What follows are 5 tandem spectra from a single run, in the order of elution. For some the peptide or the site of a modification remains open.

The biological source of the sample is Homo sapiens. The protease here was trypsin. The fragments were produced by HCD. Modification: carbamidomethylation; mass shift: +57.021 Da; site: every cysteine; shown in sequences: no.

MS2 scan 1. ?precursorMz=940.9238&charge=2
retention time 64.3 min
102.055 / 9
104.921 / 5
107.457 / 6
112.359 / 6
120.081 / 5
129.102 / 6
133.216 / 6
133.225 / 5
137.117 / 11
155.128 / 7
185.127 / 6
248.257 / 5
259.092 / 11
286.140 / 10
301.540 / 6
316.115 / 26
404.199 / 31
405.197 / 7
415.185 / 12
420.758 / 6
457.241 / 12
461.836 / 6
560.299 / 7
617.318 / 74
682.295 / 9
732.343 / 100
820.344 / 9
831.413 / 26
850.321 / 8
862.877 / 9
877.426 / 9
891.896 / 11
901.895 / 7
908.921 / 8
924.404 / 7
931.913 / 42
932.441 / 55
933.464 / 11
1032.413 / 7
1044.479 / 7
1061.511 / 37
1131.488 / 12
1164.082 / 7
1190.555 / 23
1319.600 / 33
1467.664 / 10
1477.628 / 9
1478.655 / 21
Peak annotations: 102.055 immonium E, 120.081 immonium F, 129.102 a2+, 259.092 internal EE, 286.140 b3+, 316.115 internal GEE, 404.199 y3+, 415.185 b4+, 560.299 y4+, 617.318 y5+, 732.343 y6+, 820.344 b7+, 831.413 y7+, 862.877 y14++, 931.913 p-H2O++, 1032.413 b9-H2O+, 1044.479 y9-NH3+, 1061.511 y9+, 1131.488 b10-H2O+, 1190.555 y10+, 1319.600 y11+, 1477.628 b13+
First choice: VGEEFEEQ[+0.9840]TVDGRPCK 0.99
PTMs: deamidation on Q8; Formula: C78H121N21O31S; Protein's organism: Homo sapiens

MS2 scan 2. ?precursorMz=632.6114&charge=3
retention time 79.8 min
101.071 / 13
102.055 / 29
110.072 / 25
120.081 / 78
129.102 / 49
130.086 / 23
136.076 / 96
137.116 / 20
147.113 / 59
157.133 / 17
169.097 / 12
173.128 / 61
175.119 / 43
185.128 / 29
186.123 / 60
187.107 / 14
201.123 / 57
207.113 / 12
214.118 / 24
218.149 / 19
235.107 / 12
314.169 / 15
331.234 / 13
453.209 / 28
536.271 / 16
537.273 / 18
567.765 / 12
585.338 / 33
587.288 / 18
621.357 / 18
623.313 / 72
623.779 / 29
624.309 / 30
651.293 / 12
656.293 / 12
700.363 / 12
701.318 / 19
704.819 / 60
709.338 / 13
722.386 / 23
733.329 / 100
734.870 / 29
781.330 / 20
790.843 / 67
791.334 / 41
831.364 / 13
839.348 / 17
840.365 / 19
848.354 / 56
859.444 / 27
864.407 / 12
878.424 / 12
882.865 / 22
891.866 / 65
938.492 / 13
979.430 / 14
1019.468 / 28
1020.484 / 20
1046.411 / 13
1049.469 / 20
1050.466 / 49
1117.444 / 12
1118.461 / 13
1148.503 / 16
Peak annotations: 102.055 immonium E, 110.072 immonium H, 136.076 immonium Y, 173.128 a2+, 175.119 y1+, 201.123 b2+, 453.209 y3+, 623.313 y5+, 656.293 y10++, 704.819 y11++, 722.386 y6+, 733.329 y12++, 790.843 y13++, 839.348 y14-H2O++, 848.354 y14++, 859.444 y7+, 882.865 y15-H2O++, 891.866 y15++, 1019.468 y8+, 1148.503 y9+
First choice: ISDN[+0.9840]GPYECHVGIYDR 0.99
PTMs: deamidation on N4; Formula: C81H118N22O29S; Protein's organism: Homo sapiens

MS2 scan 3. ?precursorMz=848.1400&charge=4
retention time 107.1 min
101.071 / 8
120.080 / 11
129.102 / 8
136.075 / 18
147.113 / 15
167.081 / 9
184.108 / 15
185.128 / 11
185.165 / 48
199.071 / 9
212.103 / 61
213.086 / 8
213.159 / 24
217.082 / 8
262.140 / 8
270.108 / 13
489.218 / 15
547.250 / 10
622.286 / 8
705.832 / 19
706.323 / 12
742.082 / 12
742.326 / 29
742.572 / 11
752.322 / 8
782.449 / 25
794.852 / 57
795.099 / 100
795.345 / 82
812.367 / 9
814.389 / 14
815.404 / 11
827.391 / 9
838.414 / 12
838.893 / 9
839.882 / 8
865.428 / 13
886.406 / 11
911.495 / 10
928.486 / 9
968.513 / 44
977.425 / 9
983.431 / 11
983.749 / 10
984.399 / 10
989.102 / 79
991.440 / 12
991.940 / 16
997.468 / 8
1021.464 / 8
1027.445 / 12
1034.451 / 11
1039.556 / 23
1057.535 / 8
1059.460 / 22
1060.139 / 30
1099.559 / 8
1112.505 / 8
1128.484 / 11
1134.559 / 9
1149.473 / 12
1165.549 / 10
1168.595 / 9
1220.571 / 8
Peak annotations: 101.071 immonium Q, 120.080 immonium F, 129.102 y1-H2O+, 147.113 y1+, 185.165 a2+, 213.159 b2+, 262.140 y2+, 794.852 y29++++, 795.099 y29++++ isotope, 795.345 y29++++ 2nd isotope, 827.391 y14++, 989.102 y27+++, 991.440 y18++, 991.940 y18++ isotope, 1059.460 y29+++
First choice: LVPNPGQEDADRDGVGDVCQDDFDADKVVDK picked at isotope +1 0.55

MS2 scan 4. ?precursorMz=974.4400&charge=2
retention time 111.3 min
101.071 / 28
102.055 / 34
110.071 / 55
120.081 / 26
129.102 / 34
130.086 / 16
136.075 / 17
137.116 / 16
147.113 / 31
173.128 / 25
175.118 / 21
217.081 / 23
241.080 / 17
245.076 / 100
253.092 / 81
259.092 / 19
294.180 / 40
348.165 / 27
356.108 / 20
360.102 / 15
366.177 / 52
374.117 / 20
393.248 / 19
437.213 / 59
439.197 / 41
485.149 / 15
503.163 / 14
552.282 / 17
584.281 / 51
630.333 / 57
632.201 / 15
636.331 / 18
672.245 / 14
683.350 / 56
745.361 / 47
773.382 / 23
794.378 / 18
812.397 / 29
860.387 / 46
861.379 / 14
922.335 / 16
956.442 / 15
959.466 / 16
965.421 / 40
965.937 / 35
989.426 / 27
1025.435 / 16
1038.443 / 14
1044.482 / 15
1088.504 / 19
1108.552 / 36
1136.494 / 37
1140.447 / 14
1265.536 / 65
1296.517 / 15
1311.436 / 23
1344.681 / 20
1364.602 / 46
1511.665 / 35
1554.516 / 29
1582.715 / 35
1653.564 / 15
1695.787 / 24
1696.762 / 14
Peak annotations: 101.071 immonium Q, 102.055 immonium E, 110.071 immonium H, 120.081 immonium F, 175.118 y1+, 217.081 internal EN[+0.9840]-CO, 245.076 internal EN[+0.9840], 253.092 b2+, 348.165 b3-H2O+, 360.102 internal EN[+0.9840]D, 366.177 b3+, 437.213 b4+, 584.281 b5+, 630.333 y7+, 683.350 b6+, 745.361 y8+, 794.378 b7-H2O+, 812.397 b7+, 860.387 y9+, 959.466 b8+, 965.937 p-NH3++, 989.426 y10+, 1088.504 b9+, 1136.494 y11+, 1265.536 y12+, 1364.602 y13+, 1511.665 y14+, 1582.715 y15+, 1695.787 y16+
First choice: HDIAFVEFEN[+0.9840]DGQAGAAR 0.99
PTMs: deamidation on N10; Formula: C84H122N24O30; Protein's organism: Homo sapiens

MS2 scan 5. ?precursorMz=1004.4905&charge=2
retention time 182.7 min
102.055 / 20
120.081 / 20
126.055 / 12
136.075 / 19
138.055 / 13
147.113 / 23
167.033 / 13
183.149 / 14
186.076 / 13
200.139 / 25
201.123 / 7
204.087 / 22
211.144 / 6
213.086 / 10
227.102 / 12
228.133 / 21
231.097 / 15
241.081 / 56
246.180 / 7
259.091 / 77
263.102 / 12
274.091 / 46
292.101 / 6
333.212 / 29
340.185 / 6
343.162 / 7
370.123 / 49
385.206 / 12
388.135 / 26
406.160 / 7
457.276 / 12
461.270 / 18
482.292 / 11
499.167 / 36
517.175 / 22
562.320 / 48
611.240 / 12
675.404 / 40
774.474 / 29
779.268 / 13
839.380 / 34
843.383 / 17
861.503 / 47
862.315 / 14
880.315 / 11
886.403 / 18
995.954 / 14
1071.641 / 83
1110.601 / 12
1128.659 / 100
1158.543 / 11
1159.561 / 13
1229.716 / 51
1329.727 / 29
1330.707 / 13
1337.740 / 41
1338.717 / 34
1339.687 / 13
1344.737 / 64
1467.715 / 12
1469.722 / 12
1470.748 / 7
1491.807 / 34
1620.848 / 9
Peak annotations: 102.055 a1+, 120.081 immonium F, 147.113 y1+, 183.149 internal PL-CO, 201.123 internal LS, 211.144 internal PL, 231.097 a2+, 241.081 b2-H2O+, 246.180 y2+, 259.091 b2+, 263.102 internal FN[+0.9840], 333.212 y3+, 370.123 b3-H2O+, 388.135 b3+, 406.160 internal EEF, 461.270 y4+, 499.167 b4-H2O+, 517.175 b4+, 562.320 y5+, 675.404 y6+, 774.474 y7+, 779.268 b6+, 861.503 y8+, 862.315 b7-H2O+, 880.315 b7+, 1071.641 y10+, 1128.659 y11+, 1229.716 y12+, 1344.737 y13+, 1491.807 y14+, 1620.848 y15+
First choice: EEEEFN[+0.9840]TGPLSVLTQSVK 0.99
PTMs: deamidation on N6; Formula: C87H138N20O34; Protein's organism: Homo sapiens